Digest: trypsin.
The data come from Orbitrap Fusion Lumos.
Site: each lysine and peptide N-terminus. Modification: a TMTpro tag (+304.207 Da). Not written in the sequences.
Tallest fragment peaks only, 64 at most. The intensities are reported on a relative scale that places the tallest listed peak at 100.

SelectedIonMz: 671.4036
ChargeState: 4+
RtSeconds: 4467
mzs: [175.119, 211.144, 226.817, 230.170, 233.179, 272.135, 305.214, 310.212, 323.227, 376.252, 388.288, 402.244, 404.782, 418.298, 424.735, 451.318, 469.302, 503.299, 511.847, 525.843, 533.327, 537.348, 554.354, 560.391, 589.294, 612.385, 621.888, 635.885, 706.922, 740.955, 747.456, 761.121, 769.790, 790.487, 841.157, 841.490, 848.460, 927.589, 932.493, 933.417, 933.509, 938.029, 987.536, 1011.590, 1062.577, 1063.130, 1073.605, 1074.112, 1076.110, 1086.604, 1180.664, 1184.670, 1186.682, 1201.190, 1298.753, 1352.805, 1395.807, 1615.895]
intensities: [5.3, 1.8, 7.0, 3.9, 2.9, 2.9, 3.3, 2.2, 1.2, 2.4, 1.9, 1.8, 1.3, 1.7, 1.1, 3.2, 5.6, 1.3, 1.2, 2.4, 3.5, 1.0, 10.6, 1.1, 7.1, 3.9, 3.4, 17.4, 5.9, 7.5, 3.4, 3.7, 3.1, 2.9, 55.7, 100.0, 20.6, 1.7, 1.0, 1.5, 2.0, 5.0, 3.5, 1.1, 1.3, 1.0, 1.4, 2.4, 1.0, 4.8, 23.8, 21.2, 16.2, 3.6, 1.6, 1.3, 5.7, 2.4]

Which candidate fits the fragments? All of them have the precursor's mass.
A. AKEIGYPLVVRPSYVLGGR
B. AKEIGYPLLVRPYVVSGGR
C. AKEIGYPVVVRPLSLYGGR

Answer A: AKEIGYPLVVRPSYVLGGR. Tally of matched b and y ions: 17 for A, 11 for B and 10 for C.

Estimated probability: 99%
Labelled peaks: 848.460 = y8+, 635.885 = b6++, 554.354 = b5++, 740.955 = b8++, 706.922 = y13++, 1395.807 = y13-NH3+, 469.302 = b3++, 175.119 = y1+, 938.029 = y17++, 1086.604 = y10-NH3+, 612.385 = b11+++, 761.121 = b15+++, 987.536 = y9-NH3+, 305.214 = cleaved tag, 769.790 = y18+++, 790.487 = b9++, 272.135 = y3-NH3+, 525.843 = b4++, 376.252 = b1+, 1615.895 = y15-NH3+, 310.212 = internal PLV, 402.244 = y4+, 1298.753 = y12-NH3+, 404.782 = b2++, 424.735 = y8++